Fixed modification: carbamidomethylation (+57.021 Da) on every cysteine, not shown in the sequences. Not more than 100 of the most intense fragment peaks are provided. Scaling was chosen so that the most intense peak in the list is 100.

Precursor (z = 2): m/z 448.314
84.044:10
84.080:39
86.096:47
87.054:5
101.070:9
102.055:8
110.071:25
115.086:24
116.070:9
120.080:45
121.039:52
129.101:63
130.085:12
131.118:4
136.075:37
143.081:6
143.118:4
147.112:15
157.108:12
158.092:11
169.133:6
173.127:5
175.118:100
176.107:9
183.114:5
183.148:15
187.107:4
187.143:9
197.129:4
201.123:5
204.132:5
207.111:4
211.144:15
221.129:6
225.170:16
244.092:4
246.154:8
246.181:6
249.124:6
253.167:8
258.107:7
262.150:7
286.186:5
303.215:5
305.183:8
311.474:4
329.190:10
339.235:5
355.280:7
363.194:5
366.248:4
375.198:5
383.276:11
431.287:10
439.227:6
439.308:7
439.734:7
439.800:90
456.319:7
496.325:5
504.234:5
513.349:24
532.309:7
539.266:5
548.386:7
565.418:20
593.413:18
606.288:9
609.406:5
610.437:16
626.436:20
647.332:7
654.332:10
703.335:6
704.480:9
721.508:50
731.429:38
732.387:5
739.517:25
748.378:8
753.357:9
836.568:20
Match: RLLPIKR
How sure: probable, 95%
Elemental formula: C41H78N14O8
Protein match: Ribosomal protein RPL44 (RPL44, A0A125YNY1)
Location: 81-87
Protein's organism: Toxoplasma gondii
Neutral mass: 894.613 Da
Residues whose order the peaks leave open: P4-I5
Ion assignments: 175.118 -> y1+ | 303.215 -> y2+ | 513.349 -> y4+ | 626.436 -> y5+ | 739.517 -> y6+ | 383.276 -> b3+ | 593.413 -> b5+ | 721.508 -> b6+ | 157.108 -> y1-H2O+ | 158.092 -> y1-NH3+ | 286.186 -> y2-NH3+ | 496.325 -> y4-NH3+ | 609.406 -> y5-NH3+ | 253.167 -> b2-NH3+ | 366.248 -> b3-NH3+ | 704.480 -> b6-NH3+ | 355.280 -> a3+ | 565.418 -> a5+ | 439.308 -> parent-H2O++ | 439.800 -> parent-NH3++ | 84.080 -> imm K-NH3 | 86.096 -> imm L/I

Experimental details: The sample derives from Toxoplasma gondii ME49. The sample: strain: ME49; extract: in-gel tryptic digest. Cleavage enzyme: trypsin. The mass spectrometer used for acquisition was Orbitrap Eclipse.